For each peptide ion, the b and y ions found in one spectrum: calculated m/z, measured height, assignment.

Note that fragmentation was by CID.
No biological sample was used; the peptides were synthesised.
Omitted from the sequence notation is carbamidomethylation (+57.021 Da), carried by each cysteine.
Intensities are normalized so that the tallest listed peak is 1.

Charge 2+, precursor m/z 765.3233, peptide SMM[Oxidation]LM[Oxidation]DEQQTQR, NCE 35
303.178(0.14) (y2)
366.115(0.13) (b3)
395.196(0.01) (y6++)
404.225(0.52) (y3)
452.710(0.01) (y7++)
479.199(0.10) (b4)
526.227(0.02) (y8++)
532.284(0.45) (y4)
582.769(0.03) (y9++)
626.235(0.20) (b5)
656.287(1.00) (y10++)
660.342(0.43) (y5)
741.262(0.18) (b6)
789.385(0.26) (y6)
870.304(0.20) (b7)
904.412(0.66) (y7)
998.363(0.25) (b8)
1051.447(0.44) (y8)
1126.421(0.36) (b9)
1164.531(0.43) (y9)
1227.469(0.12) (b10)
1311.567(0.04) (y10)
1355.528(0.17) (b11)

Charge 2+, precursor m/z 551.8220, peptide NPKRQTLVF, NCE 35
166.086(0.01) (y1)
212.103(0.02) (b2)
265.155(0.07) (y2)
312.682(0.01) (b5++)
340.198(0.01) (b3)
363.206(0.10) (b6++)
378.239(0.01) (y3)
382.227(0.01) (y6++)
419.748(0.14) (b7++)
446.274(0.44) (y7++)
469.283(1.00) (b8++)
479.286(0.02) (y4)
494.801(0.25) (y8++)
496.299(0.03) (b4)
607.345(0.02) (y5)
624.358(0.03) (b5)
725.405(0.02) (b6)
763.446(0.08) (y6)
838.489(0.09) (b7)
891.541(0.04) (y7)
937.558(0.02) (b8)
988.594(0.01) (y8)

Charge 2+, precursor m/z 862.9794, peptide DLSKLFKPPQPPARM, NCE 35
306.159(0.01) (y2)
316.150(0.01) (b3)
377.197(0.01) (y3)
444.245(0.03) (b4)
447.237(0.01) (y8++)
465.276(0.01) (b8++)
474.249(0.01) (y4)
511.284(0.01) (y9++)
557.329(0.11) (b5)
571.302(0.10) (y5)
626.358(0.01) (b11++)
641.360(0.02) (y11++)
699.361(0.02) (y6)
704.398(0.18) (b6)
705.408(0.08) (y12++)
710.403(0.01) (b13++)
748.924(0.06) (y13++)
788.454(0.18) (b14++)
796.413(0.10) (y7)
805.466(1.00) (y14++)
832.493(0.19) (b7)

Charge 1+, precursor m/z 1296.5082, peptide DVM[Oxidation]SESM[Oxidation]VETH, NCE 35
362.138(0.02) (b3)
386.167(0.07) (y3)
449.170(0.01) (b4)
485.235(0.23) (y4)
578.213(0.14) (b5)
632.271(0.21) (y5)
665.245(0.11) (b6)
719.303(0.70) (y6)
812.280(0.29) (b7)
848.345(0.16) (y7)
911.349(0.88) (b8)
935.378(0.49) (y8)
1040.391(0.66) (b9)
1082.413(0.29) (y9)
1141.439(0.96) (b10)
1181.481(1.00) (y10)

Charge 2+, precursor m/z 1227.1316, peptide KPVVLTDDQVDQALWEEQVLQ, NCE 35
359.229(0.01) (y3)
424.292(0.07) (b4)
487.287(0.06) (y4)
537.376(0.10) (b5)
548.306(0.01) (b10++)
616.330(0.05) (y5)
638.424(0.10) (b6)
705.367(0.01) (b13++)
745.373(0.08) (y6)
753.451(0.14) (b7)
761.909(0.01) (b14++)
854.949(0.04) (b15++)
868.477(0.26) (b8)
919.470(0.08) (b16++)
931.452(0.35) (y7)
983.991(0.08) (b17++)
996.536(0.21) (b9)
1044.536(0.11) (y8)
1048.021(0.35) (b18++)
1095.604(0.50) (b10)
1097.555(1.00) (b19++)
1115.573(0.08) (y9)
1154.097(0.70) (b20++)
1210.631(0.43) (b11)
1243.632(0.05) (y10)
1338.690(0.27) (b12)
1358.659(0.06) (y11)
1409.727(0.40) (b13)
1457.727(0.03) (y12)
1522.811(0.75) (b14)
1585.786(0.05) (y13)
1700.813(0.03) (y14)
1708.891(0.44) (b15)
1815.840(0.01) (y15)
1837.933(0.19) (b16)
1916.887(0.02) (y16)
1966.976(0.11) (b17)